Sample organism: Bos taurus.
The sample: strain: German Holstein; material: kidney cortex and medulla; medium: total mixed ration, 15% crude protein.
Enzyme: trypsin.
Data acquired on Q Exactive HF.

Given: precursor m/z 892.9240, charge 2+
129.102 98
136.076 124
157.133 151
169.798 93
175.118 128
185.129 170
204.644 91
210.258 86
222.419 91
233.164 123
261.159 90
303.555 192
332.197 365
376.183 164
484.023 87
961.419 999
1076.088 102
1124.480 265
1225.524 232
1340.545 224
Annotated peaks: 136.076 imm. Y; 157.133 a2; 175.118 y1; 185.129 b2; 233.164 internal IF-CO; 261.159 internal IF; 332.197 b3; 376.183 internal FLD; 961.419 y8; 1124.480 y9; 1225.524 y10; 1340.545 y11
Candidate sequences: {"AIFLDTYPNDETTER": 0.99}
Mass error: +3.9 ppm | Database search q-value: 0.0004 | From protein: LMAN2 protein (LMAN2, A6QP36) | Residues: 161-175 | Taxon: Bos taurus | Measured neutral mass: 1783.833 Da | Termini: one end was not made by the enzyme